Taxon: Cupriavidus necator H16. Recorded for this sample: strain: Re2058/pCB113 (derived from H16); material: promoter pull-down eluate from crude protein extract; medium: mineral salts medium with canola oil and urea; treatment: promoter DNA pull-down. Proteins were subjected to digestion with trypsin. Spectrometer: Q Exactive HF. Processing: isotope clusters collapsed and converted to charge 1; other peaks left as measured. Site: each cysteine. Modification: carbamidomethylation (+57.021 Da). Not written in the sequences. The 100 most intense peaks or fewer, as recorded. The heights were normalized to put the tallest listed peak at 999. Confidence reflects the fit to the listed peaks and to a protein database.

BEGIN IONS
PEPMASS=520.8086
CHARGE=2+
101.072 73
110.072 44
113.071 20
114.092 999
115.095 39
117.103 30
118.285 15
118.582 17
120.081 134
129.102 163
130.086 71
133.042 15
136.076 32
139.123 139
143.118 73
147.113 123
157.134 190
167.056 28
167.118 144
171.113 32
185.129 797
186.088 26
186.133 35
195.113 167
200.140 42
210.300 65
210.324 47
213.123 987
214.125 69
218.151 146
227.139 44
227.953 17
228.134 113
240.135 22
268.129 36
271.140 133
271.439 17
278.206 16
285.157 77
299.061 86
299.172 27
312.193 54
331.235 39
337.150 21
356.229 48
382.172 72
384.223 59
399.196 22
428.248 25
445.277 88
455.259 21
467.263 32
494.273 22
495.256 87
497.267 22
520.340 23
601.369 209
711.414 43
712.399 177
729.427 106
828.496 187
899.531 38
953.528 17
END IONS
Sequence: (+42.01)-VAVQGVNIAK, probable, 90%
PTMs: acetylation on the N-terminus
Precursor mass error: +0.1 ppm
Cleavages seen: 8 of 9
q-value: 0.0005
Protein match: Large ribosomal subunit protein uL24 (rplX, Q0K630)
Organism: Cupriavidus necator
Neutral mass: 1039.603 Da
Residues the ladder does not order: G5-V6
Ions assigned: 147.113 y1, 218.151 y2, 331.235 y3, 445.277 y4, 601.369 y6, 729.427 y7, 828.496 y8, 899.531 y9, 213.123 b2, 312.193 b3, 129.102 y1-H2O, 130.086 y1-NH3, 200.140 y2-H2O, 428.248 y4-NH3, 712.399 y7-NH3, 195.113 b2-H2O, 114.092 a1, 185.129 a2, 143.118 int. AV-CO, 171.113 int. AV, 186.088 int. QG, 228.134 int. VQ, 271.140 int. GVN, 285.157 int. VQG, 299.172 int. AVQ, 384.223 int. VQGV, 399.196 int. QGVN, 101.072 imm. Q, 115.095 a1+i, 186.133 a2+i, 214.125 b2+i